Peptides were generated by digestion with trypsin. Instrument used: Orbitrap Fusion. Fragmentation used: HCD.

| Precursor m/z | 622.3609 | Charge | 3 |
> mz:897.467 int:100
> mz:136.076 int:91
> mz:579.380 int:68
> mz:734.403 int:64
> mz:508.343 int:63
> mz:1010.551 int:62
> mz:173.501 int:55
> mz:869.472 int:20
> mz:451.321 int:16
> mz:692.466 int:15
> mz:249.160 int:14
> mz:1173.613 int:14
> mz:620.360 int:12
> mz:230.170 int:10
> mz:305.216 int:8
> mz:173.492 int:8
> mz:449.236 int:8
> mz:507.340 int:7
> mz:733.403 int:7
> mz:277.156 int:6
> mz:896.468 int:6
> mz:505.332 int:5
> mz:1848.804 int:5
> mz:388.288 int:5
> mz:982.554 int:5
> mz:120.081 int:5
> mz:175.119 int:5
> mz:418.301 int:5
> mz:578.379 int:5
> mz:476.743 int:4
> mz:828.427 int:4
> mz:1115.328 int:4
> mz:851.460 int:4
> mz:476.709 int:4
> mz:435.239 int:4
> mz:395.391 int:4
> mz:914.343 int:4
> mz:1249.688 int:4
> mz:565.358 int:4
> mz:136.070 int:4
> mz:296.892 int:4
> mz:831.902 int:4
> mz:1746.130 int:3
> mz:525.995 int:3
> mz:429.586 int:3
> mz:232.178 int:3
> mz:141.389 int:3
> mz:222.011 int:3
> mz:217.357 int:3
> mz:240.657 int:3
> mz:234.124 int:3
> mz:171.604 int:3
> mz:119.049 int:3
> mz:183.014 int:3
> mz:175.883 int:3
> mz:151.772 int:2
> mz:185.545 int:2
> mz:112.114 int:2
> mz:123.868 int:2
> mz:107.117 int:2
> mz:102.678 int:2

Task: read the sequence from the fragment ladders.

Taking the precursor at m/z 622.3609 with its charge of 3+, we get a neutral mass of 1864.061 Da.

y series read C-terminus first; origin at water plus a proton (19.018):
y1 451.321: +432.303 = K(+304.21)
y2 508.343: +57.022 = G
y3 579.380: +71.037 = A
y4 692.466: +113.086 = L/I
The last y ion falls 1172.60 short of MH+, which corresponds to a gap that this step does not resolve

The b series goes from the N-terminus, and its starting value is a proton (1.007):
b2 505.332: +504.325 = a gap, perhaps L/I + S, or T + V, after taking off the terminal +304.21
b3 620.360: +115.028 = D
b? 734.403: +114.043 = a mass that would fit N, or G + G
b? 897.467: +163.064 = Y
b? 1010.551: +113.084 = L/I
b? 1173.613: +163.062 = Y

Result: {504.325}D{114.043}YLYLAGK(tmtpro), incomplete where a mass is shown. L is written for L/I.

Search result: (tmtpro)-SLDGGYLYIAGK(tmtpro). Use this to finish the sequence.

- (tmtpro)-SL: calculated 504.323, observed 504.325
- GG: calculated 114.043, observed 114.043
Calculated mass 1864.059 Da; observed 1864.061 Da.

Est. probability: 0.98
Matched peaks:
136.076: immonium Y
249.160: internal-YL-CO
277.156: internal-YL
305.216: whole tag
451.321: y1
505.332: b2
508.343: y2
579.380: y3
620.360: b3
692.466: y4
734.403: b5
869.472: a6
897.467: b6
982.554: a7
1010.551: b7
1173.613: b8